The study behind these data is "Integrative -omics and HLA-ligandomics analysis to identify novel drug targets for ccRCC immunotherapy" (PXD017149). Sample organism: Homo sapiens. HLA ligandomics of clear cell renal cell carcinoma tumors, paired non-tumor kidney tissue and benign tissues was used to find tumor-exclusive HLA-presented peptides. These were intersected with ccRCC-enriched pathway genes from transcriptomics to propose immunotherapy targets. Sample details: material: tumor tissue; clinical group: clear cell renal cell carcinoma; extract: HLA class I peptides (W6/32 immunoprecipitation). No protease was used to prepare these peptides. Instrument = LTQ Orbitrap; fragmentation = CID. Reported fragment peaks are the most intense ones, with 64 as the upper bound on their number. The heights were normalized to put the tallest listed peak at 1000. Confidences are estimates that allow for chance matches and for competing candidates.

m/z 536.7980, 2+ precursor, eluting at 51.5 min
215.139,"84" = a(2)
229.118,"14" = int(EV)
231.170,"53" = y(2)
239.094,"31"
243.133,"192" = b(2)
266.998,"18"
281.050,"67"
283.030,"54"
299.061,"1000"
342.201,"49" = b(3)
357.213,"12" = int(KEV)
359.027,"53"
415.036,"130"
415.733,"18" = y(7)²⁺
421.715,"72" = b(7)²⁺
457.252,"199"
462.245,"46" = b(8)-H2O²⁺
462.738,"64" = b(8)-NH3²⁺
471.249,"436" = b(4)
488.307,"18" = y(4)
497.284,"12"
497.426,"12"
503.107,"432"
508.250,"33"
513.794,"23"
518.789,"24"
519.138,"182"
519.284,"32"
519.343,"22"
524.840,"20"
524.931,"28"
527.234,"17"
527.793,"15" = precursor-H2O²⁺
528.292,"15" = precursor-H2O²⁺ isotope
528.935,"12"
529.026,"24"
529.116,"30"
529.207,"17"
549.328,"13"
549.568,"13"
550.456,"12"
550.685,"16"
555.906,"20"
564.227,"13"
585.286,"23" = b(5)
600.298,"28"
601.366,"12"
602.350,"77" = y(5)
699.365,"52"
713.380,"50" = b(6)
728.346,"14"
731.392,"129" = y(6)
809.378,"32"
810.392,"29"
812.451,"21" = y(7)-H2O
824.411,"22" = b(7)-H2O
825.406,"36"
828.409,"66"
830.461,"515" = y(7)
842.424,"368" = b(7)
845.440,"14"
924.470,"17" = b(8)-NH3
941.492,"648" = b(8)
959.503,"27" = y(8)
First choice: IEVENKEVL
ID confidence: 0.99
Chemical formula: C47H81N11O17; Mass error: +0.2 ppm; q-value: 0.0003; Source protein: Protein mono-ADP-ribosyltransferase PARP14 (PARP14, Q460N5); Location: 601-609; Organism: Homo sapiens; Measured neutral mass: 1071.581 Da; Stretches of unproven order: none